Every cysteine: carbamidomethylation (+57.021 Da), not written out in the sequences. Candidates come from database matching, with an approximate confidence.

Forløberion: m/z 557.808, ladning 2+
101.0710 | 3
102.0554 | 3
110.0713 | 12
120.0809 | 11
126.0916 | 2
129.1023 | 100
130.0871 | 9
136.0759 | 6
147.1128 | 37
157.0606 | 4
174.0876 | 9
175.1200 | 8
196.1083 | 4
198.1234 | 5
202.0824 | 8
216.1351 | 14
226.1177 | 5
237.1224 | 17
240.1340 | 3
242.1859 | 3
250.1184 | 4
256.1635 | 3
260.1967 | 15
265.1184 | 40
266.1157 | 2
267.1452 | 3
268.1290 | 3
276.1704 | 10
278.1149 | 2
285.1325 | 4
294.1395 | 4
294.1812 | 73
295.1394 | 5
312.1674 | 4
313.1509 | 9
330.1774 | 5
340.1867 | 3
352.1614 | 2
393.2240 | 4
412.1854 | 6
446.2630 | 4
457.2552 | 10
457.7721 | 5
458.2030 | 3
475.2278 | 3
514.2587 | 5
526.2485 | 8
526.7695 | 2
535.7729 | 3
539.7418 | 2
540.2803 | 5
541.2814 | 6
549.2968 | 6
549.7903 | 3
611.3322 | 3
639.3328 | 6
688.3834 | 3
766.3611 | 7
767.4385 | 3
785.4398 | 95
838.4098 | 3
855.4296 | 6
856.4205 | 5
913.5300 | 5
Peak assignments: y1 +K 147.1128; y2 +L 260.1967; y4 +GE 446.2630; y6 +EL 688.3834; y7 +P 785.4398; y7^2 393.2240; y8 +K 913.5300; b2 +NS 202.0824; b3 +K 330.1774; y1-H2O 129.1023; y1-NH3 130.0871; y2-H2O 242.1859; b3-H2O 312.1674; b3-NH3 313.1509; a2 174.0876; parent-NH3^2 549.2968; internal PEL 340.1867; internal PELGE 526.2485; internal PELGEL 639.3328; imm(E) 102.0554
Proposed peptide: NSKPELGELK
Probability correct: 0.99
Could also be: none
Modified residues: none | Chemical formula: C48H83N13O17 | Theoretical neutral mass: 1113.6030 Da | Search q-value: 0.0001 | Residues whose order the peaks leave open: N1-S2, E5-L6, G7-E8

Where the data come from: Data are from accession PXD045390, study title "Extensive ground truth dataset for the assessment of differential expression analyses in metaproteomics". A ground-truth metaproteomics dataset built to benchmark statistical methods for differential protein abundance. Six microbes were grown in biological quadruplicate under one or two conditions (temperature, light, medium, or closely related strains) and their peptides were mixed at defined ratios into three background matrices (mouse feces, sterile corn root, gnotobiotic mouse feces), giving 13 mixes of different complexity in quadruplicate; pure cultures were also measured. The digesting enzyme was trypsin. The measurements used Orbitrap Exploris 480 as the mass spectrometer and HCD for fragmentation.